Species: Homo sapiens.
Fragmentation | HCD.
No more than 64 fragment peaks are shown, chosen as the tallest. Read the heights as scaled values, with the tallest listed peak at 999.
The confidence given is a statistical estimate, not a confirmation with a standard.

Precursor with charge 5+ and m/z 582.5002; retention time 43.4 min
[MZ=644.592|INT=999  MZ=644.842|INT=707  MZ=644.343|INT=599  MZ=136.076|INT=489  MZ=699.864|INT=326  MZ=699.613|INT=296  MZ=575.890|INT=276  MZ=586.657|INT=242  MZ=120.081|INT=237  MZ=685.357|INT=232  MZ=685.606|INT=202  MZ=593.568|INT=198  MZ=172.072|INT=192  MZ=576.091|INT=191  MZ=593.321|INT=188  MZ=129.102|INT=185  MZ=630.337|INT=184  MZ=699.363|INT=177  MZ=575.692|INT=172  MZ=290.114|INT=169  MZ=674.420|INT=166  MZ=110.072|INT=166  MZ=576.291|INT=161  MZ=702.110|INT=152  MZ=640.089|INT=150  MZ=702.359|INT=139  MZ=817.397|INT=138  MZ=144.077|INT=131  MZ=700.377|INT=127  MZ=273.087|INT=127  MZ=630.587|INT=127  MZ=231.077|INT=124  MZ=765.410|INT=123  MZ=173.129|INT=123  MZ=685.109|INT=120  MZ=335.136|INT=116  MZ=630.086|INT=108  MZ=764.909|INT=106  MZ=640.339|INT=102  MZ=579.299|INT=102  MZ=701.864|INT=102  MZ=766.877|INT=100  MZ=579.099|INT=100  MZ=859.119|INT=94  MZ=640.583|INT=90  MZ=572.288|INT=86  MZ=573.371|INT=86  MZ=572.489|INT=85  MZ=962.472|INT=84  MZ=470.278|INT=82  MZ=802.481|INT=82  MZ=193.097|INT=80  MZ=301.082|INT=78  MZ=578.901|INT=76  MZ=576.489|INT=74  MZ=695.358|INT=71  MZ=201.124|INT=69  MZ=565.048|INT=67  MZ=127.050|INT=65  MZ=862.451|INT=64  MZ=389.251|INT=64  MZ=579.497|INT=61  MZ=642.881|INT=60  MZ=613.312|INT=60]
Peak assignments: {"389.251": "y3 +KKN", "573.371": "y5 +AI", "674.420": "y6 +T", "802.481": "y7 +Q", "642.881": "y11 2+", "764.909": "y13 2+ +ED", "586.657": "y15 3+ +TK", "172.072": "b2 +NG", "335.136": "b3 +Y", "144.077": "a2", "578.901": "p-H2O 5+", "579.099": "p-NH3 5+", "110.072": "imm H", "120.081": "imm F", "136.076": "imm Y", "579.299": "p-NH3 5+ iso1", "579.497": "p-NH3 5+ iso2", "765.410": "y13 2+ iso1"}
Rank 1: NGYGFINRNDTKEDVFVHQTAIKKN
Assignment confidence: fairly high
Chemical formula: C128H198N38O40; Error: +0.6 ppm; Intensity explained: 24%; Neutral mass: 2907.465 Da